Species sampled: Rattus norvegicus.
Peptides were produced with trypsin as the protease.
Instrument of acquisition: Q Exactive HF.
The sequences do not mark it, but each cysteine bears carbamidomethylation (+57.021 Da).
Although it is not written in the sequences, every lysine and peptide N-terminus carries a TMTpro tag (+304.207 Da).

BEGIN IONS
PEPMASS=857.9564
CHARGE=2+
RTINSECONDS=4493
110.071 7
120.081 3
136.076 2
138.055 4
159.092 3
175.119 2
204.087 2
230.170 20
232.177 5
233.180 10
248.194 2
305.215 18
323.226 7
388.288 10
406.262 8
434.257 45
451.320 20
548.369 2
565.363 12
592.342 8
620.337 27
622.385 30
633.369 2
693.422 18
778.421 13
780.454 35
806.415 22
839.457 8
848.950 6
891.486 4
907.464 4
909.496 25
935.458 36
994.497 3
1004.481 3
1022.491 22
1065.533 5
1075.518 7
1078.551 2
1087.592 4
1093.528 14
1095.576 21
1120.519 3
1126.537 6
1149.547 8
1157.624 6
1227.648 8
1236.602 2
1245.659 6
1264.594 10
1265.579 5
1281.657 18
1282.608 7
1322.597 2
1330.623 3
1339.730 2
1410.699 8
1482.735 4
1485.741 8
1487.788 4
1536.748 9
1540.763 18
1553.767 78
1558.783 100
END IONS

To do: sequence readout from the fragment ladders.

Given a precursor m/z of 857.9564 and a charge of 2+, the neutral mass equals 1713.898 Da.

y fragments, read from the C-terminus, starting with one water and one proton (19.018):
y1 451.320: +432.302 = K(+304.21)
y2 565.363: +114.043 = N
y3 622.385: +57.022 = G
y4 693.422: +71.037 = A
y5 780.454: +87.032 = S
y6 909.496: +129.042 = E
y7 1095.576: +186.080 = W
y8 1281.657: +186.081 = W
Whole peptide (MH+) minus the last y ion: 433.25 = E with the terminal +304.21

b series, read from the N-terminus, starting from a proton (1.007):
b1 434.257: +433.250 = E with the terminal +304.21
b2 620.337: +186.080 = W
b3 806.415: +186.078 = W
b4 935.458: +129.043 = E
b5 1022.491: +87.033 = S
b6 1093.528: +71.037 = A
b8 1264.594: +171.066 = a gap that fits G + N (order open)
Going from the last b ion to the whole peptide (MH+ minus water): 432.30 = K(+304.21)

The matched sequence, EWWESAGNK, has a theoretical mass of 1713.897 Da.

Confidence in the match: 0.99
Peak identities:
451.32	y1 +K
565.36	y2 +N
622.39	y3 +G
693.42	y4 +A
780.45	y5 +S
909.50	y6 +E
1095.58	y7 +W
1281.66	y8 +W
434.26	b1 +E
620.34	b2 +W
806.42	b3 +W
935.46	b4 +E
1022.49	b5 +S
1093.53	b6 +A
1264.59	b8 +GN
891.49	y6-H2O
1078.55	y7-NH3
1004.48	b5-H2O
1075.52	b6-H2O
406.26	a1
592.34	a2
778.42	a3
907.46	a4
994.50	a5
1065.53	a6
1236.60	a8
848.95	precursor-H2O 2+
159.09	imm. W
305.22	tag ion